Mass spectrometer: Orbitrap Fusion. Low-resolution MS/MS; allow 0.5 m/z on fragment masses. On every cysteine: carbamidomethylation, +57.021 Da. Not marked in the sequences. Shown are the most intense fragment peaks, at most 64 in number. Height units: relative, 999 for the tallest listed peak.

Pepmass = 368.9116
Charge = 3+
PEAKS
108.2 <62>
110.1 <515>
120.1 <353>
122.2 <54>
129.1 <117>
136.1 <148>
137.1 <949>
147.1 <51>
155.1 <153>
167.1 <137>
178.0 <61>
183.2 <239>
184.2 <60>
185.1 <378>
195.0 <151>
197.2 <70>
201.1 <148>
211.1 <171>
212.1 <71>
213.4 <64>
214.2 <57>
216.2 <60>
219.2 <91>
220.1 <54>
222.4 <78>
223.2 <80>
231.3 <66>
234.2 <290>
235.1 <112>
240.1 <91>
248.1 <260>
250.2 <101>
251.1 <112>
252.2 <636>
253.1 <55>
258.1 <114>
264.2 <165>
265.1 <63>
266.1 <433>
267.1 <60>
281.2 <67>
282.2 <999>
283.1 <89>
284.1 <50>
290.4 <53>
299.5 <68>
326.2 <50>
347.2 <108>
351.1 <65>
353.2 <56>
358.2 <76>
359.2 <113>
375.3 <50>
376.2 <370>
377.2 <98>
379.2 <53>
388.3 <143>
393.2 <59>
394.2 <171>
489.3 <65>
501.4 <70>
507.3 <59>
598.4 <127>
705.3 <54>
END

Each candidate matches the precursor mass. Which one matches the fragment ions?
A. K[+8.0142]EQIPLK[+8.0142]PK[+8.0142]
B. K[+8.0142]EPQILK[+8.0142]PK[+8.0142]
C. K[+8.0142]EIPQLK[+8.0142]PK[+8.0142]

A, i.e. K[+8.0142]EQIPLK[+8.0142]PK[+8.0142]. b and y ions matched to peaks: 13 for A, 8 for B and 9 for C.

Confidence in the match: 0.99
Annotated peaks: 137.1 is y1-H2O, 155.1 is y1, 234.2 is y2-H2O, 248.1 is b2-H2O, 251.1 is y4(2+), 252.2 is y2, 266.1 is b2, 359.2 is b6(2+), 376.2 is b3-H2O, 388.3 is y3, 394.2 is b3, 489.3 is b4-H2O, 501.4 is y4, 507.3 is b4, 598.4 is y5